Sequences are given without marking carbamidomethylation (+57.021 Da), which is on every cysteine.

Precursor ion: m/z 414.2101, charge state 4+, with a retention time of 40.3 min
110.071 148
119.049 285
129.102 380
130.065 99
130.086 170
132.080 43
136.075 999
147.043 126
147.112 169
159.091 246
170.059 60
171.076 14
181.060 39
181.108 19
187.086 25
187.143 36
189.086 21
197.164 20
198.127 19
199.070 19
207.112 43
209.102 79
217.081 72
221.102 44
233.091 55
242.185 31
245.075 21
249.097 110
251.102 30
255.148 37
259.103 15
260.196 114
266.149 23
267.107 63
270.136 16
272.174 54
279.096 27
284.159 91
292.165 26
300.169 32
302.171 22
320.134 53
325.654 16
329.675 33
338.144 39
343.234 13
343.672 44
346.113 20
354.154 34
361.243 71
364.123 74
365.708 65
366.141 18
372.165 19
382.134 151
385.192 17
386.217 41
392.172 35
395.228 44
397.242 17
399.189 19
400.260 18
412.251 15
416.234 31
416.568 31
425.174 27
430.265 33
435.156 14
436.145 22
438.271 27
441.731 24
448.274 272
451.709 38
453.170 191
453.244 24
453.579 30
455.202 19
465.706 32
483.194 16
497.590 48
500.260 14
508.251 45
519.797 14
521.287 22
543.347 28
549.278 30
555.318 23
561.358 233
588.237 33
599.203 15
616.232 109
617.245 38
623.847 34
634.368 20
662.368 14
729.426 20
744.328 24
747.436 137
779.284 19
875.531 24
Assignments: y1 +K at 147.112, y2 +L at 260.196, y3 +T at 361.243, y4 +S at 448.274, y5 +L at 561.358, y6 +W at 747.436, y7 +K at 875.531, y7 2+ at 438.271, y8 2+ +Y at 519.797, y9 2+ +A at 555.318, y10 2+ +H at 623.847, y10 3+ at 416.234, y12 3+ +DE at 497.590, b2 +YD at 279.096, b5 +EHA at 616.232, y1-H2O at 129.102, y1-NH3 at 130.086, y2-H2O at 242.185, y3-H2O at 343.234, y4-H2O at 430.265, y5-H2O at 543.347, y5-H2O 2+ at 272.174, y6-H2O at 729.426, y6-NH3 2+ at 365.708, a2 at 251.102, a5 at 588.237, ST-H2O internal at 171.076, HA-CO internal at 181.108, ST internal at 189.086, HA internal at 209.102, DE-CO internal at 217.081, DE internal at 245.075, EH-H2O internal at 249.097, EH internal at 267.107, LST-H2O internal at 284.159, YK internal at 292.165, WL internal at 300.169, LST internal at 302.171, EHA-H2O internal at 320.134, EHA internal at 338.144, DEH-H2O internal at 364.123, HAY internal at 372.165, DEH internal at 382.134, DEHA internal at 453.170, HAYK internal at 500.260, AYKW internal at 549.278, imm. H at 110.071, imm. Y at 136.075, imm. W at 159.091, y10 3+ isotope at 416.568
Best match: YDEHAYKWLSTLK
Estimated confidence: confident
Molecular formula: C78H112N18O22; Share of listed intensity explained: 72%; Backbone bonds with an ion: 12 of 12; Taxon: Homo sapiens; Order not fixed by the main ion series: none

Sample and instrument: The sample material stems from Homo sapiens. Protein cleavage by trypsin. Fragmentation mode: HCD.